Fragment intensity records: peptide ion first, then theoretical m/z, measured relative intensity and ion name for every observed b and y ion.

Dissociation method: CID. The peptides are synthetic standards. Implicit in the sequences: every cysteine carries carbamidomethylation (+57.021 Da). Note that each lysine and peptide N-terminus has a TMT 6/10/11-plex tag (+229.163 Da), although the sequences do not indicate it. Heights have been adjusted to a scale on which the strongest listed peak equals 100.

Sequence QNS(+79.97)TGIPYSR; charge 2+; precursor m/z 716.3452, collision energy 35
262.151 [5] = y2
358.229 [5] = b1
425.214 [2] = y3
472.272 [4] = b2
522.267 [100] = y4
537.734 [1] = y9^2+
635.351 [12] = y5
639.270 [4] = b3
692.373 [21] = y6
740.318 [1] = b4
793.420 [33] = y7
797.339 [4] = b5
910.423 [71] = b6
960.419 [4] = y8
1074.462 [3] = y9
1170.539 [3] = b8
1257.571 [3] = b9

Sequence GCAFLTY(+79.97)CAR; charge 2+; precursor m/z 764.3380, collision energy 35
246.156 [4] = y2
287.192 [19] = b1
375.636 [4] = y5^2+
406.187 [10] = y3
432.178 [3] = y6^2+
447.222 [42] = b2
518.259 [50] = b3
541.230 [6] = y8^2+
621.246 [1] = y9^2+
649.216 [25] = y4
665.328 [100] = b4
750.264 [73] = y5
778.412 [55] = b5
863.348 [64] = y6
879.460 [47] = b6
1010.417 [49] = y7
1081.454 [33] = y8
1122.489 [15] = b7
1241.484 [3] = y9
1282.520 [13] = b8
1353.557 [37] = b9

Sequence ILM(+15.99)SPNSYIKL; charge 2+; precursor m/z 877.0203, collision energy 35
343.254 [40] = b1
456.338 [40] = b2
489.360 [40] = y2
603.374 [20] = b3
690.406 [20] = b4
811.473 [100] = b10^2+
1063.635 [60] = y7
1150.667 [40] = y8
1151.597 [40] = b8
1410.786 [20] = y10

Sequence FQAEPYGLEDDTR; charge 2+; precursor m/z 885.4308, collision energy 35
276.167 [49] = y2
377.239 [14] = b1
391.194 [12] = y3
505.297 [25] = b2
506.221 [12] = y4
576.334 [21] = b3
635.263 [3] = y5
697.315 [1] = y12^2+
705.377 [96] = b4
748.347 [2] = y6
802.430 [2] = b5
805.369 [8] = y7
965.493 [11] = b6
968.432 [3] = y8
1022.514 [6] = b7
1065.485 [79] = y9
1135.599 [10] = b8
1194.527 [9] = y10
1264.641 [16] = b9
1265.564 [24] = y11
1379.668 [30] = b10
1393.623 [12] = y12
1494.695 [100] = b11
1595.743 [5] = b12

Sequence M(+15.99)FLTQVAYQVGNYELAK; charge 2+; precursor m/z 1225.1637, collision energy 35
376.276 [16] = y1
377.206 [3] = b1
447.313 [12] = y2
524.274 [5] = b2
560.397 [18] = y3
637.358 [9] = b3
689.440 [11] = y4
738.406 [8] = b4
852.503 [16] = y5
856.464 [3] = y13^2+
866.464 [24] = b5
965.533 [34] = b6
966.546 [31] = y6
1023.567 [100] = y7
1036.570 [30] = b7
1037.065 [13] = y16^2+
1122.636 [51] = y8
1199.633 [17] = b8
1250.694 [30] = y9
1327.692 [21] = b9
1413.758 [53] = y10
1426.760 [23] = b10
1483.782 [8] = b11
1484.795 [80] = y11
1583.863 [27] = y12
1597.825 [4] = b12
1711.922 [12] = y13
1760.888 [3] = b13
1812.969 [18] = y14
1889.931 [4] = b14
1926.053 [5] = y15

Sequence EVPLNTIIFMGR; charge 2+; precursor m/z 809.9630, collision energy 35
359.213 [45] = b1
363.181 [2] = y3
419.236 [1] = y7^2+
458.281 [39] = b2
476.258 [2] = y8^2+
510.249 [5] = y4
555.334 [5] = b3
581.326 [1] = y10^2+
623.333 [5] = y5
630.860 [1] = y11^2+
668.418 [6] = b4
736.417 [4] = y6
782.461 [6] = b5
837.465 [4] = y7
883.509 [9] = b6
951.508 [7] = y8
996.593 [9] = b7
1064.592 [3] = y9
1109.677 [9] = b8
1161.645 [100] = y10
1256.745 [4] = b9
1260.713 [20] = y11
1387.786 [1] = b10
1444.807 [3] = b11